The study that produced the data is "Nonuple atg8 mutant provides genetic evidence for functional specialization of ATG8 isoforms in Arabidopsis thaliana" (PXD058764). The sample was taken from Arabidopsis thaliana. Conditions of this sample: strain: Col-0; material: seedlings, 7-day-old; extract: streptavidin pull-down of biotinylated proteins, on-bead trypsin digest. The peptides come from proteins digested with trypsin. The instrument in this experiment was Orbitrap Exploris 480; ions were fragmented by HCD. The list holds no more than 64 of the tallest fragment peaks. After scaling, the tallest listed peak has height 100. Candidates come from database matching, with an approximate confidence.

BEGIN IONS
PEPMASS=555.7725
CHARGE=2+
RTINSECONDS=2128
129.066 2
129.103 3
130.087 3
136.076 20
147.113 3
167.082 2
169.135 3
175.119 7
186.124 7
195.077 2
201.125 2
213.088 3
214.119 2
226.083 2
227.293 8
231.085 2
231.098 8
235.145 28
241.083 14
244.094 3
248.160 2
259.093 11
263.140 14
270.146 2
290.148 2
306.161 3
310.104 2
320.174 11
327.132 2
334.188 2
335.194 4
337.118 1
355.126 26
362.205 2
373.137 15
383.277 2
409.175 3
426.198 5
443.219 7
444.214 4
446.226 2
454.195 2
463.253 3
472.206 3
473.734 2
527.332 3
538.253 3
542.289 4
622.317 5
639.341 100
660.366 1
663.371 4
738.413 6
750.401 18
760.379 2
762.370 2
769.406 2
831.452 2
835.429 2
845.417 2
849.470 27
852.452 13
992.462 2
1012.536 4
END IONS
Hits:
1) EENVPVHMR: near certain
Modifications: none
Molecular formula: C46H75N15O15S
Precursor mass error: +1.5 ppm
Protein match: S-adenosyl-L-methionine-dependent methyltransferases superfamily protein (At1g24735, F4IAT4)
Location: 246-254
Residues whose order the peaks leave open: none
Peak annotations:
639.341 → y5
355.126 → b3-H2O
373.137 → b3
241.083 → b2-H2O
852.452 → y7
320.174 → y5++
259.093 → b2
231.098 → a2
443.219 → y3
175.119 → y1
186.124 → NV-CO internal
738.413 → y6
622.317 → y5-NH3
542.289 → y4
444.214 → a4
306.161 → y2
244.094 → EN internal
472.206 → b4
835.429 → y7-NH3
454.195 → b4-H2O
334.188 → PVH internal
214.119 → NV internal
226.083 → EN-H2O internal